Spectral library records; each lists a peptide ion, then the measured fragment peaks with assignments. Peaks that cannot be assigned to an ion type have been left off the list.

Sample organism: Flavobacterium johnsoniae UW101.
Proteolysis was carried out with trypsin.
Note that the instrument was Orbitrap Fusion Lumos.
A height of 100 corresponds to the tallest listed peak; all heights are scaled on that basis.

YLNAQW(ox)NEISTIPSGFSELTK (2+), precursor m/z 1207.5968
158.092 3 int(NA-CO)
186.087 5 int(NA)
200.103 2 int(AQ)
228.134 2 int(LN)
230.149 2 y2-H2O
244.092 3 int(NE)
248.160 7 y2
249.160 11 a2
277.155 10 b2
299.171 3 int(LNA)
314.146 10 int(NAQ)
317.124 2 int(W(ox)N)
331.140 2 int(QW(ox))
361.245 5 y3
389.182 6 int(PSGF)
391.198 14 b3
434.240 2 a4
462.234 9 b4
476.215 4 int(PSGFS)
490.285 3 y4
559.249 4 int(W(ox)NEI)
573.267 3 b5-NH3
577.319 10 y5
590.293 3 b5
605.256 9 int(PSGFSE)
724.382 3 y6
775.346 3 b6-NH3
781.408 7 y7
792.367 2 b6
868.441 3 y8
889.384 2 b7-NH3
947.481 10 y9-H2O
965.492 100 y9
1018.429 4 b8-NH3
1035.443 3 b8
1078.577 9 y10
1179.625 8 y11
1266.656 22 y12
1379.739 7 y13
1622.826 4 y15
1806.883 4 y16-H2O
1824.896 2 y16
Confidence: 0.90

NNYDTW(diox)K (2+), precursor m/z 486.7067
129.102 68 y1-H2O
130.086 59 y1-NH3
136.075 88 imm Y
147.113 100 y1
201.098 19 a2
212.066 68 b2-NH3
229.093 65 b2
347.172 18 y2-H2O
348.155 14 y2-NH3
365.183 22 y2
375.130 20 b3-NH3
392.155 18 b3
448.216 74 y3-H2O
466.230 29 y3
581.255 32 y4
744.317 20 y5
Confidence: 0.90

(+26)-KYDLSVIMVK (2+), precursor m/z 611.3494
127.122 30 a1
129.102 72 y1-H2O
130.086 33 y1-NH3
147.112 100 y1
155.117 60 b1
246.181 62 y2
377.221 45 y3
602.837 82 precursor-NH3^2+
615.309 31 b5-H2O
676.406 22 y6
715.370 32 b6-NH3
732.393 88 b6
828.446 54 b7-NH3
845.476 96 b7
904.518 38 y8
1067.588 34 y9
Confidence: 0.90